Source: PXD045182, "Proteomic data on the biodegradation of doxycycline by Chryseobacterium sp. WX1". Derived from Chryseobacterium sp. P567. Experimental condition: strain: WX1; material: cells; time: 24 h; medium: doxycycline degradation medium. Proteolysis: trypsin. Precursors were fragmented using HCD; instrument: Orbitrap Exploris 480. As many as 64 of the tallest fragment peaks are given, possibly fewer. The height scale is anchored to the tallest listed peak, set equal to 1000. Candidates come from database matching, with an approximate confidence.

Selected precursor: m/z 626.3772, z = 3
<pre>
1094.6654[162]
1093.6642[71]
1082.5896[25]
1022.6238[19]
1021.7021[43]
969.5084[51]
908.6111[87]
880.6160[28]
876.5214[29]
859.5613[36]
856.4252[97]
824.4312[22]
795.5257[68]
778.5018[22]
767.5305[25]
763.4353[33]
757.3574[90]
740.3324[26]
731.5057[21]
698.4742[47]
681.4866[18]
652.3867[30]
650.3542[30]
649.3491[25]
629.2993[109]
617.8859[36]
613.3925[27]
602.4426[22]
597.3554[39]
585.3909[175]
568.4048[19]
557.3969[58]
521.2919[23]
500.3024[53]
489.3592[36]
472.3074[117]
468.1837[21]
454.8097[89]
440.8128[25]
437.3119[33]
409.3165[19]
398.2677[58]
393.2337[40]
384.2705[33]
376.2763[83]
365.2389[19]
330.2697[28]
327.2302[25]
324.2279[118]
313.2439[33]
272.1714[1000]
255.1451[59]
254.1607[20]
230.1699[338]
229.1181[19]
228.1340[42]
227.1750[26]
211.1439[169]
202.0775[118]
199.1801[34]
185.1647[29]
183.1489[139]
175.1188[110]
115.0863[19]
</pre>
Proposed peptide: INK(+229.16)PLLIVQGANDPR
Confidence: secure, 99%
Modified residues: a TMT 6/10/11-plex tag on K3 | Formula: C81[13C]4H146N23[15N]O23 | Calculated monoisotopic mass: 1876.1097 Da | Share of listed intensity explained: 72% | Neutral mass: 1876.110 Da | Residues the ladder does not order: I1-N2, P4-L5, G10-D13
Interpreted peaks:
<pre>
1094.6654[162] ?
1093.6642[71] ?
1082.5896[25] y10
1022.6238[19] ?
1021.7021[43] b7
969.5084[51] y9
908.6111[87] b6
880.6160[28] a6
876.5214[29] ?
859.5613[36] ?
856.4252[97] y8
824.4312[22] ?
795.5257[68] b5
778.5018[22] b5-NH3
767.5305[25] a5
763.4353[33] ?
757.3574[90] y7
740.3324[26] y7-NH3
731.5057[21] ?
698.4742[47] ?
681.4866[18] internal K(+229.16)PLL
652.3867[30] ?
650.3542[30] ?
649.3491[25] ?
629.2993[109] y6
617.8859[36] ?
613.3925[27] ?
602.4426[22] ?
597.3554[39] ?
585.3909[175] b3
568.4048[19] internal K(+229.16)PL
557.3969[58] a3
521.2919[23] ?
500.3024[53] ?
489.3592[36] ?
472.3074[117] internal NK(+229.16)
468.1837[21] ?
454.8097[89] b6(2+)
440.8128[25] ?
437.3119[33] internal PLLI
409.3165[19] ?
398.2677[58] b5(2+)
393.2337[40] ?
384.2705[33] ?
376.2763[83] ?
365.2389[19] ?
330.2697[28] ?
327.2302[25] ?
324.2279[118] internal PLL
313.2439[33] ?
272.1714[1000] y2
255.1451[59] y2-NH3
254.1607[20] y2-H2O
230.1699[338] tag ion
229.1181[19] ?
228.1340[42] b2
227.1750[26] internal LL
211.1439[169] internal PL
202.0775[118] ?
199.1801[34] internal LL-CO
185.1647[29] ?
183.1489[139] internal PL-CO
175.1188[110] y1
115.0863[19] ?
</pre>